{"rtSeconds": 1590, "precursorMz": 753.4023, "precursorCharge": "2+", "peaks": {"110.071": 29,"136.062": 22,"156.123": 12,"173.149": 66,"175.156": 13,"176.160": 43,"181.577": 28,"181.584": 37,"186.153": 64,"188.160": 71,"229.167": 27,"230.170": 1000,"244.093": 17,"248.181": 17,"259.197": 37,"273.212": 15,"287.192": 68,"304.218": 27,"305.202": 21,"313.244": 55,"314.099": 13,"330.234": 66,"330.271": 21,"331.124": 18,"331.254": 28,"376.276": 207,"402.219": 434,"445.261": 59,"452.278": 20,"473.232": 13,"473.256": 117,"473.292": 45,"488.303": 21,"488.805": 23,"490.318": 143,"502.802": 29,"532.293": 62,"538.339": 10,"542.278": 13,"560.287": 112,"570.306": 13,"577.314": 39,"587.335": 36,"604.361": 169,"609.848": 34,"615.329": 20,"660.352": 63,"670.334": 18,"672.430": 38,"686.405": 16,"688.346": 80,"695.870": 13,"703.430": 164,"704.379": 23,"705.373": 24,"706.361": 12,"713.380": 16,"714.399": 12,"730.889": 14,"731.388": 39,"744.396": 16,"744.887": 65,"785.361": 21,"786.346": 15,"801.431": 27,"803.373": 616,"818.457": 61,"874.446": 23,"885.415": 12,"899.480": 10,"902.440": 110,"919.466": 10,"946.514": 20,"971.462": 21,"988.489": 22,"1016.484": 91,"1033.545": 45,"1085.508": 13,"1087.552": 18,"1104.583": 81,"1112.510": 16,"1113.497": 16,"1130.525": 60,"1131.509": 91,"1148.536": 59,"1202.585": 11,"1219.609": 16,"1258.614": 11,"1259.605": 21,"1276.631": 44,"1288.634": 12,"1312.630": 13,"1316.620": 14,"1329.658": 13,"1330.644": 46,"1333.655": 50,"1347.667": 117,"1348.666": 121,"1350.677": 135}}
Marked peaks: 230.170 -> intact tag, 244.093 -> internal QD, 259.197 -> a1, 287.192 -> b1, 331.124 -> internal SQD, 376.276 -> y1, 402.219 -> b2, 445.261 -> a3, 473.256 -> b3, 473.292 -> y2-17, 490.318 -> y2, 532.293 -> a4, 542.278 -> b4-18, 560.287 -> b4, 587.335 -> y3-17, 604.361 -> y3, 660.352 -> a5, 670.334 -> b5-18, 686.405 -> y4-17, 688.346 -> b5, 703.430 -> y4, 744.396 -> precursor-18^2, 744.887 -> precursor-17^2, 785.361 -> b6-18, 786.346 -> b6-17, 801.431 -> y5-17, 803.373 -> b6, 818.457 -> y5, 874.446 -> a7, 885.415 -> b7-17, 902.440 -> b7, 946.514 -> y6, 988.489 -> a8, 1016.484 -> b8, 1033.545 -> y7, 1087.552 -> y8-17, 1104.583 -> y8, 1112.510 -> b9-18, 1113.497 -> b9-17, 1130.525 -> b9, 1202.585 -> y9-17, 1219.609 -> y9
Peptide call: [+229.1629]-GDASQDVNNK[+229.1629]
Probability correct: 0.99
Mods: a TMT 6/10/11-plex tag on the N-terminus and a TMT 6/10/11-plex tag on K10
Elemental formula: C56[13C]8H106N16[15N]2O23
Monoisotopic mass: 1504.7887 Da
Matched intensity: 69%
Neutral mass: 1504.790 Da
Order not fixed by the main ion series: none

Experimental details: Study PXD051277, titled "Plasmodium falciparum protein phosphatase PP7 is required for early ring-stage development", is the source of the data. The sample derives from Plasmodium falciparum 3D7. The proteins underwent trypsin digestion. Setup: Orbitrap Eclipse, HCD.